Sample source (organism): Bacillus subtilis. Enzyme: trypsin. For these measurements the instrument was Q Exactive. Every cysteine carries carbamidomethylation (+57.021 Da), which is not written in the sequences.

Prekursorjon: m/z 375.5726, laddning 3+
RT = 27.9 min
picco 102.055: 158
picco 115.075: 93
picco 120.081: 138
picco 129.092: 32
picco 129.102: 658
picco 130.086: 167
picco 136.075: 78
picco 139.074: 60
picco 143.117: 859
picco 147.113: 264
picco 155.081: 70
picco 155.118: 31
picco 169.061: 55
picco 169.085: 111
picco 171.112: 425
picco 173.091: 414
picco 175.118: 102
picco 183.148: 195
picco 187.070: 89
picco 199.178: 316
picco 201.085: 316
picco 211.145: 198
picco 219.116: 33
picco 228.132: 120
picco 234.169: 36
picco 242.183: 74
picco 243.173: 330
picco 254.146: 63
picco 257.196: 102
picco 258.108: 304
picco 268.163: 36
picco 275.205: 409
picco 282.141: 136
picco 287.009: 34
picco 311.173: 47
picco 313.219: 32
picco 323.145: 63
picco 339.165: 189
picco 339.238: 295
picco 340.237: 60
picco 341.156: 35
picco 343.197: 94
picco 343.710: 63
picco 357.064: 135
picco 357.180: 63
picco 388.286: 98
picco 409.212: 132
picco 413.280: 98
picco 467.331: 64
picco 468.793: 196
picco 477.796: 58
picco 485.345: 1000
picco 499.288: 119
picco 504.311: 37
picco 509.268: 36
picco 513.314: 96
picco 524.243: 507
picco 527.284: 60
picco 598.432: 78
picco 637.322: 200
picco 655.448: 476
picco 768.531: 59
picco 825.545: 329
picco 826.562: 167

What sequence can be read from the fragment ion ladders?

Neutral mass 1123.696 Da (precursor m/z 375.5726, 3+).

The y series is read from the C-terminus and starts from water plus a proton (19.018):
y1 147.113: +128.095 = K
y2 275.205: +128.092 = K
y3 388.286: +113.081 = L/I
y4 485.345: +97.059 = P
y5 598.432: +113.087 = L/I
y6 655.448: +57.016 = G
y7 768.531: +113.083 = L/I
y8 825.545: +57.014 = G
Subtract the last y ion from the whole peptide (MH+): 299.16 = a gap that could be L/I + W

For the b series, read from the N-terminus and start from a proton (1.007):
b2 171.112: +170.105 = a gap that could be A + V, or G + L/I
b(n) 357.180: +186.068 = a gap that could be W, or A + D, or E + G
b(n) 527.284: +170.104 = a gap that could be A + V, or G + L/I

Given the precursor mass, the b ion at 171.112 and the y ion at 825.545 break bonds that are 129.05 apart: E

These steps get as far as <170.105>EGLGLPLKK, leaving the gaps open. I and L are not distinguished.

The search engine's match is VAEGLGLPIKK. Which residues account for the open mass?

170.105 Da is VA, whose residues add up to 170.106.
The whole peptide comes to 1123.696 Da, against 1123.696 measured.

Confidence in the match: 99%
Labelled peaks: Imm-E at 102.055, y1-H2O at 129.102, y1-NH3 at 130.086, a2 at 143.117, y1 at 147.113, internal EG-H2O at 169.061, b2 at 171.112, internal AE-CO at 173.091, internal LP-CO at 183.148, internal EG at 187.070, internal AE at 201.085, internal LP at 211.145, internal GLG at 228.132, internal IK at 242.183, y4++ at 243.173, y2-H2O at 257.196, internal AEG at 258.108, internal GLP at 268.163, y2 at 275.205, b3-H2O at 282.141, b4-H2O at 339.165, internal PIK at 339.238, b4 at 357.180, y3 at 388.286, y8++ at 413.280, y4-H2O at 467.331, y9-H2O++ at 468.793, y9++ at 477.796, y4 at 485.345, a6 at 499.288, y10-H2O++ at 504.311, b6-H2O at 509.268, y10++ at 513.314, b6 at 527.284, y5 at 598.432, y6 at 655.448, y7 at 768.531, y8 at 825.545